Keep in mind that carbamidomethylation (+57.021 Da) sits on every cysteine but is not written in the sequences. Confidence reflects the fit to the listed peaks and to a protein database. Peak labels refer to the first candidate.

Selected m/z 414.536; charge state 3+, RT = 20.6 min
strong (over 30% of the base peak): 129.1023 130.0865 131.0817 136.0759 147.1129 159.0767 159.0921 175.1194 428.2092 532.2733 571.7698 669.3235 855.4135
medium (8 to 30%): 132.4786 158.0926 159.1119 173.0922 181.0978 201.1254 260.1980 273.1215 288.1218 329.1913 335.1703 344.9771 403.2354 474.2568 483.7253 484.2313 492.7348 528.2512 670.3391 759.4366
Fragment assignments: 175.1194 -> y1 +R; 403.2354 -> y3 +ID; 532.2733 -> y4 +E; 335.1703 -> y5²⁺ +H; 855.4135 -> y6 +W; 428.2092 -> y6²⁺; 492.7348 -> y7²⁺ +E; 528.2512 -> y8²⁺ +A; 571.7698 -> y9²⁺ +S; 158.0926 -> y1-NH3; 273.1215 -> y2-NH3; 483.7253 -> y7-H2O²⁺; 159.1119 -> a2; 131.0817 -> int(SA-CO); 159.0767 -> int(SA); 288.1218 -> int(SAE); 159.0921 -> immonium W; 484.2313 -> y7-H2O²⁺ 13C
Best match: VSAEWHEIDR
Conf.: 0.99
PTMs: none | Chemical formula: C54H80N16O18 | Share of listed intensity explained: 54% | Bonds covered: 8 of 9 | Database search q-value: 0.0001 | Measured neutral mass: 1240.586 Da | Order not shown by the fragments: I8-D9

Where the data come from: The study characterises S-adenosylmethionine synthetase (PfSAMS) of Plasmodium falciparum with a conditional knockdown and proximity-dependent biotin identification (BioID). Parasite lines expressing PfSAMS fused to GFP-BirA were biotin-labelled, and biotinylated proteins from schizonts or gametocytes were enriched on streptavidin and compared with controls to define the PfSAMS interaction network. Experimental condition: organism: Plasmodium falciparum; strain: NF54; extract: streptavidin pull-down of biotinylated proteins; method: nanoLC-MS/MS Orbitrap Exploris 480 DDA positive mode. Digestion: trypsin. Fragmentation mode: HCD.